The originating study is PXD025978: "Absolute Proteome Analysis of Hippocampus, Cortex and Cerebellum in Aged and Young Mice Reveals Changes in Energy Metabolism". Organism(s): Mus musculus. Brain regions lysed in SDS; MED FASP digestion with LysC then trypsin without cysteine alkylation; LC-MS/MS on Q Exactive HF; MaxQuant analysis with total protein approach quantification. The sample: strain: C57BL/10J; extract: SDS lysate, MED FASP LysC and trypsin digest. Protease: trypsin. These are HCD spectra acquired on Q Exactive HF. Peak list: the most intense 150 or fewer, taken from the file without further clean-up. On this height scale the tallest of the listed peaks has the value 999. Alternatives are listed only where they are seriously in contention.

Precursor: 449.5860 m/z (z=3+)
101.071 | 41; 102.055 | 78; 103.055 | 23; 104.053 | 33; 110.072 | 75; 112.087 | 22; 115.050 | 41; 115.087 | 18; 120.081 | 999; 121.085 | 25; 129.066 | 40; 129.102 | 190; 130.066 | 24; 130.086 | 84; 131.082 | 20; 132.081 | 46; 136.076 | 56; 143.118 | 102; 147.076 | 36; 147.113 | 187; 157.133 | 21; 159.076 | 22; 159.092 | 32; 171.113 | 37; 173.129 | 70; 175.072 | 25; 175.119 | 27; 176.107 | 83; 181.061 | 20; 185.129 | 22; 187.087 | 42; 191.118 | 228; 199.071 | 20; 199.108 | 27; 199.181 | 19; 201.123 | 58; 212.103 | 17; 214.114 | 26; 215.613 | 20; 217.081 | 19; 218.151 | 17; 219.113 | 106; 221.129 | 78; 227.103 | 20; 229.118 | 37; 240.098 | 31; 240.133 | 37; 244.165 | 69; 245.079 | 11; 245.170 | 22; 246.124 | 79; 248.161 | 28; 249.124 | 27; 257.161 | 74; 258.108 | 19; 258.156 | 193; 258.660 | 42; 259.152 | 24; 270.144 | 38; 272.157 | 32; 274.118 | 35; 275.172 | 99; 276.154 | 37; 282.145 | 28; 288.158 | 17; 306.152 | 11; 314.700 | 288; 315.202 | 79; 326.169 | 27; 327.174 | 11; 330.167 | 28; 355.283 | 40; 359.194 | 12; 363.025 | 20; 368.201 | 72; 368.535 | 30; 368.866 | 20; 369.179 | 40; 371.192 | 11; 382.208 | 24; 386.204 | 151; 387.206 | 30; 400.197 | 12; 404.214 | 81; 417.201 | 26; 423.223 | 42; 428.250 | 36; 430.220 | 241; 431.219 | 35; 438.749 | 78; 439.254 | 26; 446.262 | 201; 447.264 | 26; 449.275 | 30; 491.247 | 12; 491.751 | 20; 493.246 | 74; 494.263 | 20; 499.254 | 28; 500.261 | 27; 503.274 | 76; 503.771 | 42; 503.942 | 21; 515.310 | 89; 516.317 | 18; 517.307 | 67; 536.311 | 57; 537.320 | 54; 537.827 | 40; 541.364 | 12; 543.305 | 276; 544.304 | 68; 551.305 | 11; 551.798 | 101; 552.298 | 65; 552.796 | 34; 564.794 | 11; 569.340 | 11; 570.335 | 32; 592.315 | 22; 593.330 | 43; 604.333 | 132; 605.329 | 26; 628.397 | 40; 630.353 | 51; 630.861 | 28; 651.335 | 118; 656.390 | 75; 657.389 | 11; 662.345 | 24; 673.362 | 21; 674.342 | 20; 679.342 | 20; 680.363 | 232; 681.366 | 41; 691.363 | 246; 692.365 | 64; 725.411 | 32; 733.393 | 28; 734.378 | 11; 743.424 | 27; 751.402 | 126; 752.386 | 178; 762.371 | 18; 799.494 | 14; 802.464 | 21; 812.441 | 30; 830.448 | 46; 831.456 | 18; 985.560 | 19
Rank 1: SWRIISSIEQK - 99%
Mass error: +0.6 ppm | Intensity explained: 34% | Backbone bonds with an ion: 10 of 10 | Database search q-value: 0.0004 | Protein match: 14-3-3 protein epsilon (Ywhae, P62259) | Protein positions: 59-69 | Species: Mus musculus
Peak labels: 147.113 -> y1, 275.172 -> y2, 404.214 -> y3, 517.307 -> y4, 259.152 -> y4^2, 604.333 -> y5, 691.363 -> y6, 537.320 -> y9^2, 630.353 -> y10^2, 274.118 -> b2, 430.220 -> b3, 215.613 -> b3^2, 543.305 -> b4, 272.157 -> b4^2, 656.390 -> b5, 743.424 -> b6, 830.448 -> b7, 129.102 -> y1-18, 130.086 -> y1-17, 257.161 -> y2-18, 386.204 -> y3-18, 673.362 -> y6-18, 674.342 -> y6-17, 725.411 -> b6-18, 812.441 -> b7-18, 592.315 -> b10-17^2, 246.124 -> a2, 515.310 -> a4, 628.397 -> a5, 270.144 -> internal-ISS-18, 288.158 -> internal-ISS, 330.167 -> internal-SIE, 371.192 -> internal-IEQ, 417.201 -> internal-SSIE, 101.071 -> imm(Q), 102.055 -> imm(E), 112.087 -> imm(R-17), 159.092 -> imm(W), 387.206 -> y3-18 M+1, 516.317 -> a4 M+1, 537.827 -> y9^2 M+1, 544.304 -> b4 M+1, 657.389 -> b5 M+1, 692.365 -> y6 M+1, 831.456 -> b7 M+1